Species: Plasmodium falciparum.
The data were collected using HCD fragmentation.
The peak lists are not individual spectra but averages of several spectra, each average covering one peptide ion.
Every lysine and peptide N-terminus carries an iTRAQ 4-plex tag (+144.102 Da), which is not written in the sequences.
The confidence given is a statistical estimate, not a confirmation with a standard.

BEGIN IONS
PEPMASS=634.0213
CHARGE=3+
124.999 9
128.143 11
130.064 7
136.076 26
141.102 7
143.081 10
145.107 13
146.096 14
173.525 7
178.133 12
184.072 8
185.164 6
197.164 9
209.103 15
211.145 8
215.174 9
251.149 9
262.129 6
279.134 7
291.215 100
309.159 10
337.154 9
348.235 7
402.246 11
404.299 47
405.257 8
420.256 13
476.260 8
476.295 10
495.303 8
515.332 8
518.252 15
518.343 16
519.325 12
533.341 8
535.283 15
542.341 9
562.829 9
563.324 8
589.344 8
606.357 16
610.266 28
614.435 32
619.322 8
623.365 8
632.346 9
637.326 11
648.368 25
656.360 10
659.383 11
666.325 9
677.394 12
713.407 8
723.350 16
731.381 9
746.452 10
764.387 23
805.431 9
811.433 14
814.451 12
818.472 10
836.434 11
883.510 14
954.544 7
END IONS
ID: GMGGAFVLVLYDELK, 99%
Modifications: only the fixed ones | Formula: C83[13C]6H142N18[15N]2O23S | Calculated mass: 1899.0419 Da
Fragment assignments:
* 291.22 = y_1
* 404.30 = y_2
* 533.34 = y_3
* 648.37 = y_4
* 811.43 = y_5
* 518.25 = b_5
* 764.39 = b_7
* 515.33 = y_3-18
* 136.08 = immonium Y
* 145.11 = whole tag